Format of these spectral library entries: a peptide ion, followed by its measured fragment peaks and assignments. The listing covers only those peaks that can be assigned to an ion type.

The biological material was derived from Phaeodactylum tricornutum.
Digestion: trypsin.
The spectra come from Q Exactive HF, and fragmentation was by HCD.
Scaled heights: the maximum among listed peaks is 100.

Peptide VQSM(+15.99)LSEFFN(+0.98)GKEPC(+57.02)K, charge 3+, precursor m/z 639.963
102.055 13 imm. E
120.081 100 imm. F
129.102 39 y1-H2O
130.086 19 y1-NH3
147.113 24 y1
183.113 5 int(LS-H2O)
199.071 4 int(SE-H2O)
200.139 4 a2
201.123 10 int(LS)
211.107 10 b2-NH3
217.082 5 int(SE)
228.133 23 b2
235.074 25 int(SM(+15.99))
258.090 14 int(PC(+57.02))
307.142 14 y2
315.166 4 b3
348.156 10 int(SM(+15.99)L)
404.196 56 y3
515.227 5 y4-H2O
533.240 4 y4
718.353 21 y6
833.383 33 y7
980.442 12 y8
Confidence: near certain, 99%

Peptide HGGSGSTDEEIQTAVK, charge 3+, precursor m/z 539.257
101.072 30 imm. Q
102.055 75 imm. E
110.072 70 imm. H
129.102 80 y1-H2O
130.086 63 y1-NH3
147.112 100 y1
195.089 40 b2
246.181 37 y2
259.104 39 int(GGSG)
317.217 28 y3
396.162 51 b5
418.267 54 y4
465.185 41 b6-H2O
483.194 39 b6
529.302 37 y5-NH3
546.324 53 y5
566.234 37 b7-H2O
659.406 52 y6
699.267 55 b8
788.447 22 y7
828.306 28 b9
917.493 23 y8
957.347 40 b10
Confidence: near certain, 99%